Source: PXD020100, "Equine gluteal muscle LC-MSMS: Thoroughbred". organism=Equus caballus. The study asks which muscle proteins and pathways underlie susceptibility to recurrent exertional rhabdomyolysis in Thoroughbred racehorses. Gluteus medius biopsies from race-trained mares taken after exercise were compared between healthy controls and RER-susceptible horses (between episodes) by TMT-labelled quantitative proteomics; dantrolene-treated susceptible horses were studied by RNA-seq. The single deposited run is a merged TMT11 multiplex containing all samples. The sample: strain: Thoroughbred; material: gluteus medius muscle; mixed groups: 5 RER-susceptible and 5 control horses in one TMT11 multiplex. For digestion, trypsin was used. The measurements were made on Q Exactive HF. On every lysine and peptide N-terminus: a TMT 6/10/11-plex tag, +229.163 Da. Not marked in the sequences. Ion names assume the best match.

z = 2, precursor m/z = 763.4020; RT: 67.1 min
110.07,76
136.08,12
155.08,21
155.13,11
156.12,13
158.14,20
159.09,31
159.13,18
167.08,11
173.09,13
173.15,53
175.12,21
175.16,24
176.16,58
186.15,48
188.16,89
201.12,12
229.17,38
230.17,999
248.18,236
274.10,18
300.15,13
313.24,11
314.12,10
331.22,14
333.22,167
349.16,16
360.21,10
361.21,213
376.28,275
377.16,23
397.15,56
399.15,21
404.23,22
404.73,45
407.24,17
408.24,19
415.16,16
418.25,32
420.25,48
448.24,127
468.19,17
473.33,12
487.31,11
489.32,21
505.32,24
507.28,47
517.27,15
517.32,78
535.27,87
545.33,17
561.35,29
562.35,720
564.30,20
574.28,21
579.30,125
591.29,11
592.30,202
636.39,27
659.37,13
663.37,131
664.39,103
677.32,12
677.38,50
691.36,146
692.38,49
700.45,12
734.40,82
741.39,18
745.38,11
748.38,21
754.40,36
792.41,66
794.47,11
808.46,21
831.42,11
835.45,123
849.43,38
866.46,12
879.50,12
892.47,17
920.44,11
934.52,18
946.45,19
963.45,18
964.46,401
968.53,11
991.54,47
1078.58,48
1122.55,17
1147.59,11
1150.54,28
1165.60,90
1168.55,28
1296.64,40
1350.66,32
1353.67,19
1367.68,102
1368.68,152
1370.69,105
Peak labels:
- y1 +K, 376.28
- y2 +W, 562.35
- y3 +D, 677.38
- y4 +G, 734.40
- y5 +T, 835.45
- y6 +V, 934.52
- y7 +G, 991.54
- y8 +S, 1078.58
- y9 +S, 1165.60
- b1 +M, 361.21
- b2 +S, 448.24
- b3 +S, 535.27
- b4 +G, 592.30
- b5 +V, 691.36
- b6 +T, 792.41
- b7 +G, 849.43
- b8 +D, 964.46
- b9 +W, 1150.54
- y2-NH3, 545.33
- y3-H2O, 659.37
- y9-H2O, 1147.59
- b3-H2O, 517.27
- b4-H2O, 574.28
- b7-H2O, 831.42
- b8-H2O, 946.45
- a1, 333.22
- a2, 420.25
- a3, 507.28
- a4, 564.30
- a5, 663.37
- a9, 1122.55
- precursor-H2O 2+, 754.40
- int VT, 201.12
- int TGD, 274.10
- W immonium, 159.09
- intact tag, 230.17
Leading candidate: MSSGVTGDWK
Posterior probability: 0.99
Modified residues: only the fixed ones | Calculated monoisotopic mass: 1524.8012 Da | Precursor error: -7.7 ppm | Intensity explained: 66% | Bond coverage: 9 of 9 | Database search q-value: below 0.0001 | Observed mass: 1524.789 Da